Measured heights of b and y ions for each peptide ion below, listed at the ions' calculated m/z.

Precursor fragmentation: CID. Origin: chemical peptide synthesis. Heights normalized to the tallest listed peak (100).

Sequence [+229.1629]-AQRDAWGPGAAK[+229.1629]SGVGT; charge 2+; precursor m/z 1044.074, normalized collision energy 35
	[301.207,2] <b1>
	[429.266,6] <b2>
	[585.367,11] <b3>
	[655.844,3] <b11++>
	[658.862,2] <y12++>
	[700.394,100] <b4>
	[751.894,1] <y14++>
	[771.431,12] <b5>
	[777.467,14] <y6>
	[829.944,2] <y15++>
	[834.473,33] <b12++>
	[848.504,13] <y7>
	[877.989,20] <b13++>
	[893.974,3] <y16++>
	[906.500,48] <b14++>
	[919.541,8] <y8>
	[956.034,78] <b15++>
	[957.510,42] <b6>
	[976.562,10] <y9>
	[984.544,87] <b16++>
	[1014.532,27] <b7>
	[1073.615,20] <y10>
	[1111.585,2] <b8>
	[1130.637,41] <y11>
	[1168.606,4] <b9>
	[1239.643,12] <b10>
	[1310.680,12] <b11>
	[1316.716,14] <y12>
	[1387.753,73] <y13>
	[1502.780,8] <y14>
	[1658.881,2] <y15>

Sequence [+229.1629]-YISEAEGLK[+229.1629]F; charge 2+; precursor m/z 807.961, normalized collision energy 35
	[393.234,1] <b1>
	[447.268,1] <y6++>
	[506.318,9] <b2>
	[511.790,1] <y7++>
	[523.344,15] <y2>
	[593.350,5] <b3>
	[611.848,6] <y9++>
	[636.428,5] <y3>
	[693.450,26] <y4>
	[722.392,18] <b4>
	[725.421,100] <b9++>
	[793.429,11] <b5>
	[822.492,9] <y5>
	[893.529,17] <y6>
	[922.472,22] <b6>
	[979.493,8] <b7>
	[1022.572,7] <y7>
	[1092.578,11] <b8>
	[1109.604,21] <y8>
	[1222.688,2] <y9>

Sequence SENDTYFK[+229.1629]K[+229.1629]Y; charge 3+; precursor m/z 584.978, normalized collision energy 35
	[182.081,2] <y1>
	[217.082,15] <b2>
	[331.125,7] <b3>
	[446.152,17] <b4>
	[448.802,52] <y3++>
	[522.336,100] <y4++>
	[539.339,76] <y2>
	[547.199,20] <b5>
	[603.868,65] <y5++>
	[607.798,26] <b8++>
	[654.392,72] <y6++>
	[710.263,17] <b6>
	[711.905,46] <y7++>
	[768.927,91] <y8++>
	[786.427,26] <b9++>
	[857.331,7] <b7>